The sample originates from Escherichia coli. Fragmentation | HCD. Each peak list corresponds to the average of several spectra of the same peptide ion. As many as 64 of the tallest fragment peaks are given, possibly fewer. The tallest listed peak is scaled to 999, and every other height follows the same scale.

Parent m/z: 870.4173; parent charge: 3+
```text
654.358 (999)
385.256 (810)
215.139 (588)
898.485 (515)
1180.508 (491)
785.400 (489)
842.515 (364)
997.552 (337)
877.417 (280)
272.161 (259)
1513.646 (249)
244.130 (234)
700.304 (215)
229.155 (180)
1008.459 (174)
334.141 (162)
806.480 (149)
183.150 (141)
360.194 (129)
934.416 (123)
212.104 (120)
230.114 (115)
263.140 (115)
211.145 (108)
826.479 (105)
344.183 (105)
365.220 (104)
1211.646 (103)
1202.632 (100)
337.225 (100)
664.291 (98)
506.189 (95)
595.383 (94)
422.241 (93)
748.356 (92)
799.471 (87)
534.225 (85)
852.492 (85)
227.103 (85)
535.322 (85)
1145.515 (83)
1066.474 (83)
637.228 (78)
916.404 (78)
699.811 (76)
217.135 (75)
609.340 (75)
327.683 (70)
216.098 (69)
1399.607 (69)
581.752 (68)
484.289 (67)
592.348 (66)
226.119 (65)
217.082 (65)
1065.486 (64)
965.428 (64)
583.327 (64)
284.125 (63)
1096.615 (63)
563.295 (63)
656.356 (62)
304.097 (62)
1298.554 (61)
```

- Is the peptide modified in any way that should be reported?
  Yep: acetylation on the N-terminus and deamidation on N6.

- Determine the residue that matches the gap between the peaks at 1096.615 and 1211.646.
  Observed 115.031, residue mass 115.027, matched to aspartate (D).

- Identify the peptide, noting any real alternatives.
  [Acetyl]-ATPHIN[Deamidated]AEMGDFADVVLMPGDPLR, probability 99%

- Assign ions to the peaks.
  y3+ 385.256 | y6+ 654.358 | y6++ 327.683 | y7+ 785.400 | y8+ 898.485 | y9+ 997.552 | y10+ 1096.615 | y11+ 1211.646 | b7+ 748.356 | b8+ 877.417 | b9+ 1008.459 | b10+ 1065.486 | b11+ 1180.508 | b12++ 664.291 | b13++ 699.811 | b14+ 1513.646 | b4-H2O++ 216.098 | b11-H2O++ 581.752 | int. PL-CO 183.150 | int. PL 211.145 | int. MGD 304.097 | int. DFA 334.141 | b10+ 13C 1066.474

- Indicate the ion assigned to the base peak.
  m/z 654.358 is assigned as y6+, that is, the last 6 residues (PGDPLR), charge 1+.

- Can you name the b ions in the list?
  b7, b8, b9, b10, b11, b12, b13 and b14.

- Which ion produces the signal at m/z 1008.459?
  The ion observed at m/z 1008.459 is b9+. It represents the first 9 residues (ATPHINAEM), charge 1+.